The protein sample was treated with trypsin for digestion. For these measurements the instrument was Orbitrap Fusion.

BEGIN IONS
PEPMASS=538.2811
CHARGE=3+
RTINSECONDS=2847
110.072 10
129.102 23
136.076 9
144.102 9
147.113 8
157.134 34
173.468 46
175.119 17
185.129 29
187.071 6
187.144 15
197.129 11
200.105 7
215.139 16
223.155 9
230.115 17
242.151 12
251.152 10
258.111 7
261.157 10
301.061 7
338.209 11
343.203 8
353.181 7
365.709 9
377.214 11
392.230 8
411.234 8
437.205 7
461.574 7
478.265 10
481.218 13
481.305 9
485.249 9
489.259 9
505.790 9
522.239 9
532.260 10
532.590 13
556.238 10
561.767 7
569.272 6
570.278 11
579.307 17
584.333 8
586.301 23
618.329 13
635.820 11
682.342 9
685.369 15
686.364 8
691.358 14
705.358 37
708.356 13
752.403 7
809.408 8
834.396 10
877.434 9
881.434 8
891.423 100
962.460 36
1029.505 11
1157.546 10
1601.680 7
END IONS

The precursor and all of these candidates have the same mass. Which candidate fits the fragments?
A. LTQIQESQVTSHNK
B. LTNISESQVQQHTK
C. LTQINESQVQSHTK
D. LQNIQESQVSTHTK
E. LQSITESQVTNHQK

LTQIQESQVTSHNK, choice A. How many b and y ions does each candidate match? 11 for A, 2 for B, 5 for C, 2 for D and 2 for E.

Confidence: 99%
Identified fragments:
| m/z | ion |
|---|---|
| 110.072 | imm(H) |
| 129.102 | y1-18 |
| 147.113 | y1 |
| 187.144 | a2 |
| 197.129 | b2-18 |
| 215.139 | b2 |
| 261.157 | y2 |
| 343.203 | b3 |
| 485.249 | y4 |
| 569.272 | y5-17 |
| 570.278 | y10-18^2+ |
| 584.333 | b5 |
| 586.301 | y5 |
| 635.820 | y11^2+ |
| 685.369 | y6 |
| 1029.505 | y9 |
| 1157.546 | y10 |
Further peaks fit a co-eluting peptide: HIHITQATETTTTR, charge 3, m/z 537.28; its peaks: y1 175.119, b2 251.152, y3 377.214, y4 478.265, y6 708.356, y7 809.408